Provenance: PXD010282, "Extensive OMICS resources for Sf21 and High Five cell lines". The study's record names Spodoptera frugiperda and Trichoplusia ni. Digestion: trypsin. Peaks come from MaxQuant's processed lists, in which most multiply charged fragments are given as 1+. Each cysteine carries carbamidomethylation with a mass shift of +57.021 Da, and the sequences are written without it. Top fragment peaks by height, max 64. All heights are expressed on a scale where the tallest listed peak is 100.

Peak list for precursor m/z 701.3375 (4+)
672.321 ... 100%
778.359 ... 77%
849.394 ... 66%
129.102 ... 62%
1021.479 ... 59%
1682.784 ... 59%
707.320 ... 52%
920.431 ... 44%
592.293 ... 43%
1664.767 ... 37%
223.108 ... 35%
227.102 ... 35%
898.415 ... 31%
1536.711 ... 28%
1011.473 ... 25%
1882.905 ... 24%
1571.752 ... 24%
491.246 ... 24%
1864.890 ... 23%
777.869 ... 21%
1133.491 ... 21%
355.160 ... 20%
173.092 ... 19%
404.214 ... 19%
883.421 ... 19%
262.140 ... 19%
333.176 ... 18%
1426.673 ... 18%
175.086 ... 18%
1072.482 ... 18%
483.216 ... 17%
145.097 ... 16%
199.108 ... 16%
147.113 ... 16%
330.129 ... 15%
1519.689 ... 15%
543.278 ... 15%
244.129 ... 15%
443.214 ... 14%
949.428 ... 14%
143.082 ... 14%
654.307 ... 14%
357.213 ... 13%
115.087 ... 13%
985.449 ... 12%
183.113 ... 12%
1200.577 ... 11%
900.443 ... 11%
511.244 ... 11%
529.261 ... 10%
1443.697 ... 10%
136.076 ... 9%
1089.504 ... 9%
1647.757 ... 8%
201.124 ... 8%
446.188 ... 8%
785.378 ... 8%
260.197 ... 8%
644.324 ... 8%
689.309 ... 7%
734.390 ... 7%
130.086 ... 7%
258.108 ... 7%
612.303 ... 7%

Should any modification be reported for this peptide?
No, there is none to report.

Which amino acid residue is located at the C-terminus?
Lysine, i.e. K.

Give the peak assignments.
AA-CO internal (115.087), y1-H2O (129.102), y1-NH3 (130.086), AA internal (143.082), TA-CO internal (145.097), y1 (147.113), TA internal (173.092), VT-H2O internal (183.113), b4-NH3++ (199.108), VT internal (201.124), EP internal (227.102), y2-H2O (244.129), EQ internal (258.108), y2 (262.140), y3 (333.176), PEQ internal (355.160), b3 (357.213), y4 (404.214), PEQQ internal (483.216), y5 (491.246), y11++ (511.244), PESSK internal (529.261), b5 (543.278), y6 (592.293), a6 (644.324), b6-H2O (654.307), b6 (672.321), y7-H2O (689.309), y7 (707.320), b14++ (777.869), y8 (778.359), y9 (849.394), b8 (898.415), y18-H2O++ (900.443), y10 (920.431), b9 (985.449), y11 (1021.479), b10 (1072.482), b11 (1200.577), b13 (1426.673), b14-H2O (1536.711), b15-H2O (1664.767), b15 (1682.784), b17-H2O (1864.890), b17 (1882.905)

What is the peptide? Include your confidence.
KLDGEEPESSKPEQQVTAAADTSAADK
Confidence in the match: very high, 99%
Other candidates: none